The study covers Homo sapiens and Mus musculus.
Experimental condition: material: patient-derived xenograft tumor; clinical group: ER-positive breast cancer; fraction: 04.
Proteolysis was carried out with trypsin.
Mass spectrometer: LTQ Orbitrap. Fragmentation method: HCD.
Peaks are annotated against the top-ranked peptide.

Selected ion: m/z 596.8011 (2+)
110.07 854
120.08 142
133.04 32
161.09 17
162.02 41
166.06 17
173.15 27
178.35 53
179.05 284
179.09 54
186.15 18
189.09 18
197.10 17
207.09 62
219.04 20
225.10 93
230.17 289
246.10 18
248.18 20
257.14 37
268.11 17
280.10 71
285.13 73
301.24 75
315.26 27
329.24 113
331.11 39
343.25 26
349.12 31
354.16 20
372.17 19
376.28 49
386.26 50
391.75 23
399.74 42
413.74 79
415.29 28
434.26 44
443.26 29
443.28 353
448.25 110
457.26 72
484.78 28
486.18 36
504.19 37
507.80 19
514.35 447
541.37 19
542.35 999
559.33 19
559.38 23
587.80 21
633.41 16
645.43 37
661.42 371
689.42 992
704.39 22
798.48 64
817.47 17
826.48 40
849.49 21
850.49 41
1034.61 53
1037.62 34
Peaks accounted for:
179.05 → y1
280.10 → y2
504.19 → y4
329.24 → b1
386.26 → b2
443.28 → b3
542.35 → b4
689.42 → b5
826.48 → b6
413.74 → b6++
457.26 → b7++
349.12 → y3-H2O
486.18 → y4-H2O
448.25 → b7-H2O++
301.24 → a1
415.29 → a3
514.35 → a4
661.42 → a5
798.48 → a6
587.80 → prec-H2O++
161.09 → int ST-CO
189.09 → int ST
197.10 → int HS-CO
207.09 → int HS-H2O
225.10 → int HS
257.14 → int FH-CO
285.13 → int FH
354.16 → int FHS-H2O
372.17 → int FHS
110.07 → imm. H
120.08 → imm. F
133.04 → imm. C(cam)
230.17 → whole tag
Candidates:
* (+229.16)-VGGVFHSTC(+57.02) - 0.99
Modifications: a TMT 6/10/11-plex tag on the N-terminus and carbamidomethylation on C9; Chemical formula: C49[13C]4H82N13[15N]O15S; Cleavages seen: 8 of 8; Measured neutral mass: 1191.588 Da